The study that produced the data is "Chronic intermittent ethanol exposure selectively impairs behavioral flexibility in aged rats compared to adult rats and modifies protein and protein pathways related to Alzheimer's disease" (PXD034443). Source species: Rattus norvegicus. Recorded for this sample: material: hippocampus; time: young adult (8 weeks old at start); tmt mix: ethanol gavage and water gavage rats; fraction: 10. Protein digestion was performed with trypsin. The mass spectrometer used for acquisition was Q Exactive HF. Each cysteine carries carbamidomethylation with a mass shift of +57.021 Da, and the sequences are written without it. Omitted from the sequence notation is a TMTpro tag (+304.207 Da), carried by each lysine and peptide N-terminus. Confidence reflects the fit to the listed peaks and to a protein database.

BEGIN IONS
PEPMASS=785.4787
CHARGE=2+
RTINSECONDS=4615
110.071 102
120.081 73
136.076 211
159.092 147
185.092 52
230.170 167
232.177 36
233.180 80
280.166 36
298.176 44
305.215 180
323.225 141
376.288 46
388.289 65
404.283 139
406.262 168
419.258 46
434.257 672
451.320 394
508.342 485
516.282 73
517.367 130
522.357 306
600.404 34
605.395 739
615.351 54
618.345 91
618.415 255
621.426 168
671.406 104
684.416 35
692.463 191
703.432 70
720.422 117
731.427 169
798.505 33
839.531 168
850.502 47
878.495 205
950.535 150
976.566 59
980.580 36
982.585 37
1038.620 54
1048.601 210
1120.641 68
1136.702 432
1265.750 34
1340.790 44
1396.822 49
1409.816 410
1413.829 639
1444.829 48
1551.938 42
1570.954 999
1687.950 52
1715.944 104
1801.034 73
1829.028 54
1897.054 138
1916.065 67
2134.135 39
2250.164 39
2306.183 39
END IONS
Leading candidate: EPSLFAVAK
How sure: confident
Precursor error: +0.3 ppm; Matched intensity: 37%; Bonds covered: 7 of 8; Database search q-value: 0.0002; Observed mass: 1568.943 Da
Peak assignments: 451.320 -> y1, 522.357 -> y2, 621.426 -> y3, 692.463 -> y4, 839.531 -> y5, 1136.702 -> y8, 434.257 -> b1, 618.345 -> b3, 731.427 -> b4, 878.495 -> b5, 1048.601 -> b7, 406.262 -> a1, 703.432 -> a4, 850.502 -> a5, 280.166 -> internal PSL-H2O, 298.176 -> internal PSL, 516.282 -> internal PSLFA, 615.351 -> internal PSLFAV, 120.081 -> immonium F, 305.215 -> intact tag